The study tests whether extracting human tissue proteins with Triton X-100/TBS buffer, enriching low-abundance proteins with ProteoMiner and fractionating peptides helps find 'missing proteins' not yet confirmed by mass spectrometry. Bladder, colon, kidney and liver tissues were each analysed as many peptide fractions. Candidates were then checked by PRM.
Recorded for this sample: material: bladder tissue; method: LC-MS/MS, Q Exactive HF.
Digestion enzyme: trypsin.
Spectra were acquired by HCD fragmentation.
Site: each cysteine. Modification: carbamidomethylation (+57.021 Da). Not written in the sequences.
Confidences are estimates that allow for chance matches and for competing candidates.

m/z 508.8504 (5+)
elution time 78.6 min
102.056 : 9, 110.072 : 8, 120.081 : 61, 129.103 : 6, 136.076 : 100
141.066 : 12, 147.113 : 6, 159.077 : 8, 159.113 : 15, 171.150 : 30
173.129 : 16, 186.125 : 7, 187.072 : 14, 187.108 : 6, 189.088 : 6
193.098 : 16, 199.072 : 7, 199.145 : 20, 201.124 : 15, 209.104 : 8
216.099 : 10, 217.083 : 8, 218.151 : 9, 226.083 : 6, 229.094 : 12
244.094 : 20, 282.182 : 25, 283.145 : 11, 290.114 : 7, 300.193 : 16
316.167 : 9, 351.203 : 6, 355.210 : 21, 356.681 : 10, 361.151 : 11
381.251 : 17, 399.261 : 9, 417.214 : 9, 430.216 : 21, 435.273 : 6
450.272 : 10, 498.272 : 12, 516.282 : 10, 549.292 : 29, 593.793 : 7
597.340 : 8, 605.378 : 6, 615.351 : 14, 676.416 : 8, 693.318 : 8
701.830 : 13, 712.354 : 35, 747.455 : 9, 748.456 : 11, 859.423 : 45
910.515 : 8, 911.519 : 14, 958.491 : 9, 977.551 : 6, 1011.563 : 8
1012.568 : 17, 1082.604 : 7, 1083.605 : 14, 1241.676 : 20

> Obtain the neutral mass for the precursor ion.
Using (m/z − 1.00728) × 5, the mass is 2539.216 Da.

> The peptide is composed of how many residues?
Length: 23 residues.

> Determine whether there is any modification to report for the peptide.
Modifications to report: none.

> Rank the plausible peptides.
VVTVFSVADGYSENNVFYGHHAK (confidence 0.99)

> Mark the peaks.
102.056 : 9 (Imm-E), 110.072 : 8 (Imm-H), 120.081 : 61 (Imm-F), 129.103 : 6 (y1-H2O), 136.076 : 100 (Imm-Y)
141.066 : 12 (?), 147.113 : 6 (y1), 159.077 : 8 (AD-CO internal), 159.113 : 15 (SV-CO internal), 171.150 : 30 (a2)
173.129 : 16 (?), 186.125 : 7 (?), 187.072 : 14 (AD internal), 187.108 : 6 (SV internal), 189.088 : 6 (SE-CO internal)
193.098 : 16 (?), 199.072 : 7 (SE-H2O internal), 199.145 : 20 (b2), 201.124 : 15 (y2-NH3), 209.104 : 8 (HA internal)
216.099 : 10 (EN-CO internal), 217.083 : 8 (SE internal), 218.151 : 9 (y2), 226.083 : 6 (EN-H2O internal), 229.094 : 12 (NN internal)
244.094 : 20 (EN internal), 282.182 : 25 (b3-H2O), 283.145 : 11 (?), 290.114 : 7 (?), 300.193 : 16 (b3)
316.167 : 9 (?), 351.203 : 6 (?), 355.210 : 21 (y3), 356.681 : 10 (y6++), 361.151 : 11 (?)
381.251 : 17 (b4-H2O), 399.261 : 9 (b4), 417.214 : 9 (?), 430.216 : 21 (y7++), 435.273 : 6 (?)
450.272 : 10 (?), 498.272 : 12 (?), 516.282 : 10 (?), 549.292 : 29 (y5), 593.793 : 7 (y10++)
597.340 : 8 (?), 605.378 : 6 (?), 615.351 : 14 (b6-H2O), 676.416 : 8 (?), 693.318 : 8 (y12-NH3++)
701.830 : 13 (y12++), 712.354 : 35 (y6), 747.455 : 9 (?), 748.456 : 11 (?), 859.423 : 45 (y7)
910.515 : 8 (?), 911.519 : 14 (?), 958.491 : 9 (y8), 977.551 : 6 (?), 1011.563 : 8 (?)
1012.568 : 17 (?), 1082.604 : 7 (?), 1083.605 : 14 (?), 1241.676 : 20 (?)

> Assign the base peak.
You are looking at Imm-Y at m/z 136.076, which corresponds to the immonium ion of tyrosine.

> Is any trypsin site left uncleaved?
Missed cleavages: none.

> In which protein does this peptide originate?
WD repeat-containing protein 1 (WDR1, O75083), residues 512 to 534.

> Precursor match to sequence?
The calculated m/z is 508.8499, so the error is +1.0 ppm.